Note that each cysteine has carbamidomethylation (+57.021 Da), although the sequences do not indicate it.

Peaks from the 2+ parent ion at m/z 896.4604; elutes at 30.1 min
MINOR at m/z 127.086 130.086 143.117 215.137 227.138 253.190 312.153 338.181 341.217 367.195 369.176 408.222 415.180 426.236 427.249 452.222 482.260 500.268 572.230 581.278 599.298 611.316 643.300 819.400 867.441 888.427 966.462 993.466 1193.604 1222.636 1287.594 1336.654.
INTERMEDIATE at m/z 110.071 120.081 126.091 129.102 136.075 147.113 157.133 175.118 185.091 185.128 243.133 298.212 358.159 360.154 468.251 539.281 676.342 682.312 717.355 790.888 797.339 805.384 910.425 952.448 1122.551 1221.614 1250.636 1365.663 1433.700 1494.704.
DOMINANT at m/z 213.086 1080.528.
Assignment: ALLEDGIK(+42.01)IDTENYR
Conf.: 99%
PTMs: acetylation on K8
Calculated monoisotopic mass: 1790.9050 Da
Error: +0.7 ppm
Share of listed intensity explained: 49%
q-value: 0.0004
Organism: Streptomyces coelicolor
Order not shown by the fragments: A1-L2, T11-E12
Peaks accounted for:
y1	175.118
y2	338.181
y3	452.222
y5	682.312
y6	797.339
y7	910.425
y8	1080.528
y9	1193.604
y10	1250.636
y11	1365.663
y12	1494.704
b2	185.128
b3	298.212
b4	427.249
b6	599.298
a2	157.133
internal LE-CO	215.137
internal LE	243.133
internal GIK(+42.01)	341.217
internal LED	358.159
internal LEDG	415.180
internal K(+42.01)IDT	500.268
imm(K(ac)-NH3)	126.091
imm(Y)	136.075
imm(K(ac))	143.117

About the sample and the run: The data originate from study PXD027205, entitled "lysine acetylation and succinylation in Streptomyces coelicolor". Derived from Streptomyces coelicolor. Digested with trypsin. MS2 spectra: HCD, acquired on Q Exactive HF-X.